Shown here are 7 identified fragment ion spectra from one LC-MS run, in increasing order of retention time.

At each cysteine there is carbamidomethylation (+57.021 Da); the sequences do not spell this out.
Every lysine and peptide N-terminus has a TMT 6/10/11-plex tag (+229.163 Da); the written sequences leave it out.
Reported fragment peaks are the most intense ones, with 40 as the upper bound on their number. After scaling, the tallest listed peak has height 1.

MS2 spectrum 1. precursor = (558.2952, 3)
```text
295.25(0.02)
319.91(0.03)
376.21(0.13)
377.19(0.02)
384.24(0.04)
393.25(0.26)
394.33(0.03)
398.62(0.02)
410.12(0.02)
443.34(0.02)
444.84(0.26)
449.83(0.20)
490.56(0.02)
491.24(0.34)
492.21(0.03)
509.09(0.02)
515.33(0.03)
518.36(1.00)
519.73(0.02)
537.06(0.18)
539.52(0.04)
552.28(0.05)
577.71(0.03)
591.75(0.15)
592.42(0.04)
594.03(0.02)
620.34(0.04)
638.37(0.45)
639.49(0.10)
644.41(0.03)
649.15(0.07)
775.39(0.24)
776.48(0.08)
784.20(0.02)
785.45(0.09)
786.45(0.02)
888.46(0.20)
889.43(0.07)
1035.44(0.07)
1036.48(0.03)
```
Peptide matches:
  VEDAMLM[Oxidation]FDK	99%
Share of listed intensity explained: 86%
Labelled peaks: 319.91 is y3++ | 376.21 is y1 | 377.19 is y1 isotope | 393.25 is y4++ | 444.84 is b6++ | 449.83 is y5++ | 491.24 is y2 | 492.21 is y2 isotope | 515.33 is y6++ | 518.36 is b7++ | 591.75 is b8++ | 620.34 is y3-H2O | 638.37 is y3 | 639.49 is y3 isotope | 644.41 is b4 | 775.39 is b5 | 776.48 is b5 isotope | 785.45 is y4 | 786.45 is y4 isotope | 888.46 is b6 | 889.43 is b6 isotope | 1035.44 is b7 | 1036.48 is b7 isotope

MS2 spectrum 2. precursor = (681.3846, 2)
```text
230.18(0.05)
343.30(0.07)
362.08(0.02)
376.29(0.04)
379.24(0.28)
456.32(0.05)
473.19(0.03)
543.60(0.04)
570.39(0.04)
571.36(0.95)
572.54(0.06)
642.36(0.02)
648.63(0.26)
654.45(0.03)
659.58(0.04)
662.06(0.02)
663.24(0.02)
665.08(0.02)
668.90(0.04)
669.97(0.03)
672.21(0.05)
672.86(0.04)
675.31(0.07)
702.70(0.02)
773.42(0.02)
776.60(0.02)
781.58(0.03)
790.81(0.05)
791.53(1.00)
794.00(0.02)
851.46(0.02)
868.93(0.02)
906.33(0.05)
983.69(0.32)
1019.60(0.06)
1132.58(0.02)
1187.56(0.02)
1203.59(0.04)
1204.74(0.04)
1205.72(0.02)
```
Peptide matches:
  LIDPISDFGR	99%
Share of listed intensity explained: 72%
Labelled peaks: 343.30 is b1 | 379.24 is y3 | 456.32 is b2 | 543.60 is a3 | 571.36 is b3 | 572.54 is b3 isotope | 773.42 is y7-H2O | 781.58 is b5 | 791.53 is y7 | 983.69 is b7 | 1019.60 is y9 | 1187.56 is b9

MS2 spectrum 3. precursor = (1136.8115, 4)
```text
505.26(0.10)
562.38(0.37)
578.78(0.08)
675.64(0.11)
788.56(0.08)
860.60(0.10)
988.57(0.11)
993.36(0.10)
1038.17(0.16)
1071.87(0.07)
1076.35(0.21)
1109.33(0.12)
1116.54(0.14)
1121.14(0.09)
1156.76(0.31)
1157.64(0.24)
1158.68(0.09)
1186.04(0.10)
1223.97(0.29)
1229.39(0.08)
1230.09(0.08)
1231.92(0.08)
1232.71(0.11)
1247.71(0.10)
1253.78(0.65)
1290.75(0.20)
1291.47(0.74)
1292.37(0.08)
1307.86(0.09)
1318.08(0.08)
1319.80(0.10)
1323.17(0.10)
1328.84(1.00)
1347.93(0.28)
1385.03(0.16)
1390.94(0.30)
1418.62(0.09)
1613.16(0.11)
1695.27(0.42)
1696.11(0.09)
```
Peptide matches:
  LGGLVQPHDGQCHLNEANEYTASNQM[Oxidation]DYPSLALLGEK	90%
Share of listed intensity explained: 30%
Labelled peaks: 505.26 is y2 | 562.38 is y3 | 578.78 is y9++ | 675.64 is y4 | 788.56 is y5 | 988.57 is b25+++ | 993.36 is b16++ | 1071.87 is y26+++ | 1156.76 is y9 | 1157.64 is y9 isotope | 1229.39 is b31+++ | 1231.92 is b20++ | 1290.75 is b33+++ | 1318.08 is b22++ | 1319.80 is y10 | 1418.62 is b24++ | 1613.16 is b27++

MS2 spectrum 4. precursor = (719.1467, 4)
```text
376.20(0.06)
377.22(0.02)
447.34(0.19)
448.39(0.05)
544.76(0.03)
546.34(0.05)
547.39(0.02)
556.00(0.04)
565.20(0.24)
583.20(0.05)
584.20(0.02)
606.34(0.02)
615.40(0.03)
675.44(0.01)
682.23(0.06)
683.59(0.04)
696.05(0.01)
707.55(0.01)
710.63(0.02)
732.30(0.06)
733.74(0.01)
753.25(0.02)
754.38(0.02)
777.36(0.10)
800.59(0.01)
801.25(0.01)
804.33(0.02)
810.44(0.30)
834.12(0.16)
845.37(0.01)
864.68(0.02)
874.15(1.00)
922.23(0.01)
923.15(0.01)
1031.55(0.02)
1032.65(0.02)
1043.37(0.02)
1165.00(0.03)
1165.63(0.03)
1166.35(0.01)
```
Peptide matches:
  FPLEEPGPRPLPWPPGSDEVAK	90%
Share of listed intensity explained: 22%
Labelled peaks: 376.20 is y1 | 447.34 is y2 | 448.39 is y2 isotope | 546.34 is y3 | 547.39 is y3 isotope | 565.20 is y9++ | 1031.55 is y8

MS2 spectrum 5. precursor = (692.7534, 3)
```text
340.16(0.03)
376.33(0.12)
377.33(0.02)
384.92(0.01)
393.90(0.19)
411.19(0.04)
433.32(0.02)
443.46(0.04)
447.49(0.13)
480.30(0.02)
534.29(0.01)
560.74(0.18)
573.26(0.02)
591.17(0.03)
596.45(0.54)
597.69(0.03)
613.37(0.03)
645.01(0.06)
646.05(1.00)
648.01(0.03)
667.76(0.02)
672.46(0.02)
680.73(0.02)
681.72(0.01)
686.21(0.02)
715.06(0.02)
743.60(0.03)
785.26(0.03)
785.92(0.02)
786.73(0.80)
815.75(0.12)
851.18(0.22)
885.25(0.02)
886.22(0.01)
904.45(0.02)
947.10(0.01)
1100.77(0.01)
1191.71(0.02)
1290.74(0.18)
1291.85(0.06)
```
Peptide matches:
  VNGLPPEIAAVPELAK	90%
Share of listed intensity explained: 86%
Labelled peaks: 376.33 is y1 | 377.33 is y1 isotope | 393.90 is y5++ | 447.49 is y2 | 560.74 is b9++ or y3 | 596.45 is b10++ | 613.37 is b4 | 646.05 is b11++ | 786.73 is y5 | 815.75 is b14++ | 851.18 is b15++ | 1191.71 is b10 | 1290.74 is b11 | 1291.85 is b11 isotope

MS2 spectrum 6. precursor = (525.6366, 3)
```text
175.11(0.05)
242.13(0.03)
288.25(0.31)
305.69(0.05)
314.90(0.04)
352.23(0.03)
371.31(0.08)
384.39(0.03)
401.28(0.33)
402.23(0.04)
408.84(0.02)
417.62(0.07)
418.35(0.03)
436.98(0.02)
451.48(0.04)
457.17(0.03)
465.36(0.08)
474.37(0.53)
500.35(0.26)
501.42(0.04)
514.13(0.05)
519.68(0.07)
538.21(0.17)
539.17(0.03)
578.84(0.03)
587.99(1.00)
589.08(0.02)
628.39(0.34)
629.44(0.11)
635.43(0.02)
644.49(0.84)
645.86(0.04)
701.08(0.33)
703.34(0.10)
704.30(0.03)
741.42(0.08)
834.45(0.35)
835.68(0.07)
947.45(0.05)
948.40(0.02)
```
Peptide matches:
  VQMDMLQVLLR	99%
Share of listed intensity explained: 92%
Labelled peaks: 175.11 is y1 | 288.25 is y2 | 314.90 is y5++ | 371.31 is y6++ | 401.28 is y3 | 402.23 is y3 isotope | 408.84 is b5-H2O++ | 417.62 is b5++ | 436.98 is y7++ | 457.17 is b2 | 465.36 is b6-H2O++ | 474.37 is b6++ | 500.35 is y4 | 501.42 is y4 isotope | 538.21 is b7++ | 578.84 is b8-H2O++ | 587.99 is b8++ | 628.39 is y5 | 629.44 is y5 isotope | 635.43 is b9-H2O++ | 644.49 is b9++ | 701.08 is b10++ | 703.34 is b4 | 704.30 is b4 isotope | 741.42 is y6 | 834.45 is b5 | 947.45 is b6 | 948.40 is b6 isotope

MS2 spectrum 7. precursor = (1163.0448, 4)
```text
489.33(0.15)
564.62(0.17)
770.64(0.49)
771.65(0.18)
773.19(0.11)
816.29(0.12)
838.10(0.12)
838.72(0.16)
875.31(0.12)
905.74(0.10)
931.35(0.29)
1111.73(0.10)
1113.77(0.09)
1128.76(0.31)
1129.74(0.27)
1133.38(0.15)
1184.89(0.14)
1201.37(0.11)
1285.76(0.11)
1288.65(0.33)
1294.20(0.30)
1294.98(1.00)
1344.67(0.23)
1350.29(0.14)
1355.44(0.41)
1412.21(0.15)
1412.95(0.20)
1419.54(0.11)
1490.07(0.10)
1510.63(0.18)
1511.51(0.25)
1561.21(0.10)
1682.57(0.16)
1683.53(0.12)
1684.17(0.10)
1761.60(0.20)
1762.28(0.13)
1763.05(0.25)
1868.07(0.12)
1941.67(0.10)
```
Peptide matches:
  GCHESCLDEEVEGQGFCSGPGWDPVTGWGTPNFPALLK	90%
Share of listed intensity explained: 30%
Labelled peaks: 489.33 is y2 | 770.64 is y5 | 771.65 is y5 isotope | 816.29 is y13++ | 838.10 is b12++ | 1111.73 is y8-NH3 | 1128.76 is y8 | 1129.74 is y8 isotope | 1184.89 is b19++ | 1412.21 is b23++ | 1682.57 is b28++ | 1761.60 is b30++

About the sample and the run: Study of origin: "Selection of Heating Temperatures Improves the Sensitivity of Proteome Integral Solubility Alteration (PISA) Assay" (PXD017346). The material is from Homo sapiens. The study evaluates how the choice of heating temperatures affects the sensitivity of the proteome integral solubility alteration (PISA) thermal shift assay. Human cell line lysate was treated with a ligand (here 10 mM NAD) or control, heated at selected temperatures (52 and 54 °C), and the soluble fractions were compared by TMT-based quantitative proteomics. Experimental condition: material: cell line lysate. Digestion of the proteins employed trypsin. Acquisition details: instrument Orbitrap Fusion, fragmentation CID. Fragments were measured at unit resolution, so match them within 0.5 m/z.